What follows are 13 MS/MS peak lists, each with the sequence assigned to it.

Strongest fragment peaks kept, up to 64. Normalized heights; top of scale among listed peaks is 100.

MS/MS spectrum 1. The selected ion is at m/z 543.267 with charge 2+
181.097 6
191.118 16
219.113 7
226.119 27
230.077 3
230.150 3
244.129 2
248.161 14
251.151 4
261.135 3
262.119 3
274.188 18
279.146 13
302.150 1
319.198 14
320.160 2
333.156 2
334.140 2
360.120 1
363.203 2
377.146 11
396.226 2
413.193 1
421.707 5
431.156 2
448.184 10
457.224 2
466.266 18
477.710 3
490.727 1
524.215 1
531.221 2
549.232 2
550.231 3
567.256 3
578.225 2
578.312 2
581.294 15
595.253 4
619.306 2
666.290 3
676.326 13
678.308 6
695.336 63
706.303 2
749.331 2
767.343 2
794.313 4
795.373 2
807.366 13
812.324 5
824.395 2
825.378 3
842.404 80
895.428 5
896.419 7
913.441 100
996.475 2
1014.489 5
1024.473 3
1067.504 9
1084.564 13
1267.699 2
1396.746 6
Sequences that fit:
#1 ATAFNDFATK, probability 0.99
Modifications: none | Source protein: Replication factor A protein 1 (RFA1, P22336)
Fragment annotation:
248.161 y2
319.198 y3
466.266 y4
581.294 y5
695.336 y6
842.404 y7
421.707 y7^2
913.441 y8
457.224 y8^2
1014.489 y9
244.129 b3
767.343 b7
230.150 y2-H2O
678.308 y6-NH3
824.395 y7-H2O
825.378 y7-NH3
413.193 y7-NH3^2
895.428 y8-H2O
896.419 y8-NH3
996.475 y9-H2O
226.119 b3-H2O
749.331 b7-H2O
191.118 internal AF-CO
219.113 internal AF
230.077 internal ND
262.119 internal FN
302.150 internal TAF-H2O
320.160 internal TAF
333.156 internal AFN
334.140 internal DFA
377.146 internal FND
448.184 internal AFND
524.215 internal FNDF

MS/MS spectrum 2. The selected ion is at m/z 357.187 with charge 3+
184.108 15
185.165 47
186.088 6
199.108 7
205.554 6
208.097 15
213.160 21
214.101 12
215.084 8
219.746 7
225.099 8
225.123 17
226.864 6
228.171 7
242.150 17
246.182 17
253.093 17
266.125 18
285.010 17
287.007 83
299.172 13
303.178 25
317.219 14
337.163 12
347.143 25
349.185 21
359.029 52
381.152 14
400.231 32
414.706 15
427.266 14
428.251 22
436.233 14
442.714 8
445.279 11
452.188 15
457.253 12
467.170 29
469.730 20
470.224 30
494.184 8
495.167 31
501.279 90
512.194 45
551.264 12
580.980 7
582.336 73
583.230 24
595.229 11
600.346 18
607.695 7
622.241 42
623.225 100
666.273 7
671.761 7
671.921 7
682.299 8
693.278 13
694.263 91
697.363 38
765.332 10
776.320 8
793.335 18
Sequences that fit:
#1 LQMDHQAVK, probability 0.99
Modifications: none | Source protein: 5'-3' exoribonuclease 1 (XRN1, P22147)
Fragment annotation:
246.182 y2
317.219 y3
445.279 y4
582.336 y5
697.363 y6
349.185 y6^2
414.706 y7^2
242.150 b2
228.171 y2-H2O
427.266 y4-H2O
428.251 y4-NH3
469.730 y8-H2O^2
470.224 y8-NH3^2
225.123 b2-NH3
299.172 internal QAV
337.163 internal HQA
381.152 internal DHQ
436.233 internal HQAV
452.188 internal DHQA
512.194 internal QMDH

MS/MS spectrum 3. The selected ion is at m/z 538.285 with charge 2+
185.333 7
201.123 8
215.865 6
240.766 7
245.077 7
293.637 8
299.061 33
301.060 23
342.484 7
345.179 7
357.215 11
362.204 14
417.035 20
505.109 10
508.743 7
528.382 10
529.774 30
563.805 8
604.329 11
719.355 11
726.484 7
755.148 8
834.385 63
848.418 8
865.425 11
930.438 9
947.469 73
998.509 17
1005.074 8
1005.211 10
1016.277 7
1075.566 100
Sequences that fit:
#1 KLDDLENTK, probability 0.99
Modifications: none | Source protein: Structural maintenance of chromosomes protein 1 (SMC1, P32908)
Fragment annotation:
362.204 y3
604.329 y5
719.355 y6
834.385 y7
947.469 y8
357.215 b3
345.179 y3-NH3
930.438 y8-NH3
529.774 prec-NH3^2
1075.566 prec

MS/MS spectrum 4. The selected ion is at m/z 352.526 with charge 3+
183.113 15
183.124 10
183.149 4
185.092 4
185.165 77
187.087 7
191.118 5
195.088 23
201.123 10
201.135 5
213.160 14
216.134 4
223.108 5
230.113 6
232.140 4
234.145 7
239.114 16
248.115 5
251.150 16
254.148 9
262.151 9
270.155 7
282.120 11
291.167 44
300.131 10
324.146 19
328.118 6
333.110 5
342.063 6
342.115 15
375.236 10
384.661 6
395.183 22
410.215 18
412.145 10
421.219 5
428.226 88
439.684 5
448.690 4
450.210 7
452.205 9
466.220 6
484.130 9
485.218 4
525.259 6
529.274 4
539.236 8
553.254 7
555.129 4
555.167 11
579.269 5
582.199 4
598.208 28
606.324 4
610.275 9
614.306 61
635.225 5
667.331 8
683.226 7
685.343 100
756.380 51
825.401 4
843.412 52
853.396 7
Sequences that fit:
#1 VLSAAWHGSK, probability 0.99
Modifications: none | Source protein: DnaJ-like protein 1 (DJP1, P40564)
Fragment annotation:
234.145 y2
291.167 y3
428.226 y4
614.306 y5
685.343 y6
756.380 y7
843.412 y8
213.160 b2
216.134 y2-H2O
410.215 y4-H2O
667.331 y6-H2O
825.401 y8-H2O
185.165 a2
183.113 internal LS-H2O
195.088 internal HG
201.123 internal LS
230.113 internal SAA
282.120 internal HGS
324.146 internal WH
395.183 internal AWH
452.205 internal AWHG
466.220 internal AAWH

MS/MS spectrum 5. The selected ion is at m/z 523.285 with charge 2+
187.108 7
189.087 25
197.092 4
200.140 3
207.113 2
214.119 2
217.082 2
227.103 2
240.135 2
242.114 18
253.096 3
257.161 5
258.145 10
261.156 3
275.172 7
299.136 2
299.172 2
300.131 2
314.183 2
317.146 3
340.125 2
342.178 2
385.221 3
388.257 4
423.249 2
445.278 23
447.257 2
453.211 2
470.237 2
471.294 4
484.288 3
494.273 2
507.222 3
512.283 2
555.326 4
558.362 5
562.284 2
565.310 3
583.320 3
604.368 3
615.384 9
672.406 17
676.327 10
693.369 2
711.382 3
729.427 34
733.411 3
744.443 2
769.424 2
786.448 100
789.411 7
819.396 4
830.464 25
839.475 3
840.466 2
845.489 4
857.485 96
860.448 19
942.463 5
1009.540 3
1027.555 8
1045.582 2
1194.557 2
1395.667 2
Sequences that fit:
#1 STAGGGGIGLQK, probability 0.99
Modifications: none | Source protein: Urea amidolyase (DUR1,2, P32528)
Fragment annotation:
275.172 y2
388.257 y3
445.278 y4
558.362 y5
615.384 y6
672.406 y7
729.427 y8
786.448 y9
857.485 y10
189.087 b2
317.146 b4
257.161 y2-H2O
258.145 y2-NH3
769.424 y9-NH3
840.466 y10-NH3
242.114 b3-H2O
299.136 b4-H2O
299.172 internal GLQ

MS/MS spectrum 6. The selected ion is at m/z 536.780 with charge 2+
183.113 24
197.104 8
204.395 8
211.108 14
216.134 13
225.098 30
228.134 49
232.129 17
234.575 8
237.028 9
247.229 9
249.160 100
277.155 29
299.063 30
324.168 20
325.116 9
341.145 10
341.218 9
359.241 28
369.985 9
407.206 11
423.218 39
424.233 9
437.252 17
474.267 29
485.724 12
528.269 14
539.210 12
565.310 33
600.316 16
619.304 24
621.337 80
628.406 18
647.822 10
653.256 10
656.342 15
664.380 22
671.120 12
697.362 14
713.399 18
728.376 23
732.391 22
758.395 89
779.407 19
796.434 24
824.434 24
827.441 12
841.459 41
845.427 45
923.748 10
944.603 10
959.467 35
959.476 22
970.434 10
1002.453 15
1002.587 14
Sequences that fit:
#1 NLIYM(ox)KM(ox)K, probability 0.90
Modifications: oxidation on M5 and oxidation on M7 | Source protein: Conserved protein (SCY_2247, A6ZV14)
Fragment annotation:
845.427 y6
423.218 y6^2
228.134 b2
341.218 b3
779.407 b6
211.108 b2-NH3
528.269 prec-NH3^2

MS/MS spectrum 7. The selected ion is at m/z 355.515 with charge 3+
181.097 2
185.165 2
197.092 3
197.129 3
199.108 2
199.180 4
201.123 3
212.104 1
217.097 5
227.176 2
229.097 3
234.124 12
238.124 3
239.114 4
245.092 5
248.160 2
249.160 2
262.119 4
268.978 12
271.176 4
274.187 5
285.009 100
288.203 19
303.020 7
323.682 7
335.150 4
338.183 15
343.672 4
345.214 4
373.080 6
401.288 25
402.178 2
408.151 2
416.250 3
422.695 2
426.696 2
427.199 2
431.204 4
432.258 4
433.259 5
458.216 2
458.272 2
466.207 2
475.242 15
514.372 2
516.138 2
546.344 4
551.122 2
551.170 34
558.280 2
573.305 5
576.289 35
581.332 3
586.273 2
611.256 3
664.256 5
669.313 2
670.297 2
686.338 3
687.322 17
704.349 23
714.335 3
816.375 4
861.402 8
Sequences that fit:
#1 VNFQTHYR, probability 0.99
Modifications: none | Source protein: Cytoplasmic 60S subunit biogenesis factor REH1 (REH1, Q06709)
Fragment annotation:
338.183 y2
475.242 y3
238.124 y3^2
576.289 y4
704.349 y5
458.216 y3-NH3
558.280 y4-H2O
686.338 y5-H2O
687.322 y5-NH3
343.672 y5-H2O^2
197.092 b2-NH3
402.178 internal THY

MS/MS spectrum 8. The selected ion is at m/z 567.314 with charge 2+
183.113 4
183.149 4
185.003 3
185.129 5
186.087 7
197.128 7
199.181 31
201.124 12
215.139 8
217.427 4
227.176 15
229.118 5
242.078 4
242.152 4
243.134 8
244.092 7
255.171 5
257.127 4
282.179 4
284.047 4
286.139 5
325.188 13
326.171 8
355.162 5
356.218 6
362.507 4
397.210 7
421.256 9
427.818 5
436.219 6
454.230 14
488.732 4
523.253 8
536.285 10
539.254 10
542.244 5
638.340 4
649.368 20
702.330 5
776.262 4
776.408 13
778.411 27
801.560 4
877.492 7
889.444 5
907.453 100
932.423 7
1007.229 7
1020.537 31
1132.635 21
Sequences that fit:
#1 ILEELDFVR, probability 0.99
Modifications: none | Source protein: Structural maintenance of chromosomes protein 3 (SMC3, P47037)
Fragment annotation:
421.256 y3
536.285 y4
649.368 y5
325.188 y5^2
778.411 y6
907.453 y7
454.230 y7^2
1020.537 y8
227.176 b2
356.218 b3
889.444 y7-H2O
199.181 a2
201.124 internal LD-CO
215.139 internal LE-CO
229.118 internal LD
243.134 internal LE

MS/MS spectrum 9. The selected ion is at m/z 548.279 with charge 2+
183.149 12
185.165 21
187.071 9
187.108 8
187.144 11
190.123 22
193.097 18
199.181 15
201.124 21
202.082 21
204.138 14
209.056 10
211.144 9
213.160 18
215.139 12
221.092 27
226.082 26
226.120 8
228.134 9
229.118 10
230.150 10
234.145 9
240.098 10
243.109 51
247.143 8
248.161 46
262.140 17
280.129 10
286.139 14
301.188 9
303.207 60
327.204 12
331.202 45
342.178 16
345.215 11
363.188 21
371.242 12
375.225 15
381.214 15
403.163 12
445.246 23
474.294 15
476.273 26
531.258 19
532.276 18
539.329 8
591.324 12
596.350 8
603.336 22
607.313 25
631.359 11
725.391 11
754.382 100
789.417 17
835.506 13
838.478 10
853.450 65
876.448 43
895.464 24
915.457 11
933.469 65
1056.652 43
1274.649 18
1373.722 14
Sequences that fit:
#1 NQVFMLDTK, probability 0.99
Modifications: none | Source protein: Mediator of RNA polymerase II transcription subunit 14 (RGR1, P19263)
Fragment annotation:
248.161 y2
363.188 y3
476.273 y4
607.313 y5
754.382 y6
853.450 y7
243.109 b2
342.178 b3
230.150 y2-H2O
226.082 b2-NH3

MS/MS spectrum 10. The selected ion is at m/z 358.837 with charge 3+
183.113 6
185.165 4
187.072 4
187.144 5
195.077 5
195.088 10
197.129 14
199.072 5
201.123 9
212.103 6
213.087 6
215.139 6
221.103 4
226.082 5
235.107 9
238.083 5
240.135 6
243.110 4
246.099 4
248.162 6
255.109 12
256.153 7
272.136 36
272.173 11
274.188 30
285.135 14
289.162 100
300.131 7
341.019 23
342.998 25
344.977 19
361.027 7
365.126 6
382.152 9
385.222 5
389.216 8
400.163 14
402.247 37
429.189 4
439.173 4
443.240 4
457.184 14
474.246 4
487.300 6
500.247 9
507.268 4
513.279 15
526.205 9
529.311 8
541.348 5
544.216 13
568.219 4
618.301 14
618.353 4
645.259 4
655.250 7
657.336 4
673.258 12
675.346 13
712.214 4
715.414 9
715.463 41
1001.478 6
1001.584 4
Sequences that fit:
#1 DFHGSEINR, probability 0.99
Modifications: none | Source protein: SAGA complex/transcription factor TFIID complex subunit TAF5 (TAF5, P38129)
Fragment annotation:
289.162 y2
402.247 y3
675.346 y6
400.163 b3
457.184 b4
544.216 b5
673.258 b6
272.136 y2-NH3
385.222 y3-NH3
513.279 y4-H2O
657.336 y6-H2O
382.152 b3-H2O
439.173 b4-H2O
526.205 b5-H2O
655.250 b6-H2O
235.107 a2
429.189 a4
195.088 internal HG
285.135 internal FH

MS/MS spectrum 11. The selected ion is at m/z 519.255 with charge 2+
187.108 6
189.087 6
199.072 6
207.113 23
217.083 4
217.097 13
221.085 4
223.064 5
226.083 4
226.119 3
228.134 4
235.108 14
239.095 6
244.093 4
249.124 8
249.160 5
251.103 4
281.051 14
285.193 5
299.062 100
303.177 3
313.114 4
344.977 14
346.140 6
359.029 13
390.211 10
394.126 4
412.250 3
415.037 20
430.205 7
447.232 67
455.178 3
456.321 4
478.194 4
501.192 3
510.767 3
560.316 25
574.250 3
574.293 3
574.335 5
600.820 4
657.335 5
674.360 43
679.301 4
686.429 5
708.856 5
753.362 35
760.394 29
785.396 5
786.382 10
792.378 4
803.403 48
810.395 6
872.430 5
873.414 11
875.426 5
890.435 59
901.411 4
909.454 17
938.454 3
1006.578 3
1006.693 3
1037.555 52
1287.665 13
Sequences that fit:
#1 FSENLGSQR, probability 0.99
Modifications: none | Source protein: Anaphase-promoting complex subunit CDC23 (CDC23, P16522)
Fragment annotation:
303.177 y2
390.211 y3
447.232 y4
560.316 y5
674.360 y6
803.403 y7
890.435 y8
235.108 b2
478.194 b4
430.205 y4-NH3
657.335 y6-NH3
785.396 y7-H2O
786.382 y7-NH3
872.430 y8-H2O
873.414 y8-NH3
217.097 b2-H2O
346.140 b3-H2O
574.250 b5-NH3
207.113 a2
189.087 internal SE-CO
199.072 internal SE-H2O
217.083 internal SE
226.083 internal EN-H2O
228.134 internal NL
244.093 internal EN

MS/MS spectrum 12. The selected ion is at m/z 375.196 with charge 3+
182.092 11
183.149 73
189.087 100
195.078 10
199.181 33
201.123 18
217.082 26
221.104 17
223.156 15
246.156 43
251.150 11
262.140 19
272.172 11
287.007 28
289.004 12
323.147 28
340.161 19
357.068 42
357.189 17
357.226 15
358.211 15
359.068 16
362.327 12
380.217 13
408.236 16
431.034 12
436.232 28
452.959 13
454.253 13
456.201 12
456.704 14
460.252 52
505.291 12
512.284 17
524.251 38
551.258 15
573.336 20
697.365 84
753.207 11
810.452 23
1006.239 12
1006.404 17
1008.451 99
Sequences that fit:
#1 SEPIGQHIDK, probability 0.99
Modifications: none | Source protein: Uncharacterized RNA-binding protein YGR250C (YGR250C, P53316)
Fragment annotation:
262.140 y2
512.284 y4
697.365 y6
810.452 y7
454.253 y8^2
217.082 b2
189.087 a2
323.147 internal GQH
436.232 internal IGQH

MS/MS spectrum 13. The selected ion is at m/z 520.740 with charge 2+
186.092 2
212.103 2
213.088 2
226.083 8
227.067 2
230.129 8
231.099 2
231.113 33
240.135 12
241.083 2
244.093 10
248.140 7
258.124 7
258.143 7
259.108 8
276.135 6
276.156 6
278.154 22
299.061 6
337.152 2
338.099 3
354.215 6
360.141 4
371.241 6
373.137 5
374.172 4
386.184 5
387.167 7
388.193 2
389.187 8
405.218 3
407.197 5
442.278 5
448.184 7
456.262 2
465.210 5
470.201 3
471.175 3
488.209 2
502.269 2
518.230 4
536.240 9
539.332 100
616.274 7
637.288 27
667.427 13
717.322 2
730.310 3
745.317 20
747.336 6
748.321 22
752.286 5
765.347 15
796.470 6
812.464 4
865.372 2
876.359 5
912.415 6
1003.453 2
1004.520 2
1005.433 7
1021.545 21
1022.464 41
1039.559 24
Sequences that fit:
#1 QFQTEEMK, probability 0.99
Modifications: none | Source protein: Importin subunit beta-4 (KAP123, P40069)
Fragment annotation:
278.154 y2
407.197 y3
536.240 y4
637.288 y5
765.347 y6
912.415 y7
276.135 b2
389.187 y3-H2O
518.230 y4-H2O
747.336 y6-H2O
748.321 y6-NH3
374.172 y6-H2O^2
258.124 b2-H2O
259.108 b2-NH3
386.184 b3-H2O
387.167 b3-NH3
616.274 b5-H2O
745.317 b6-H2O
876.359 b7-H2O
248.140 a2
360.141 internal TEE

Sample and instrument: Species: Saccharomyces cerevisiae. Sample details: material: affinity pull-down eluate. The peptides come from proteins digested with trypsin. The peptides were measured on Orbitrap Fusion Lumos. Fragments with a clear isotope pattern were recalculated as singly charged ions.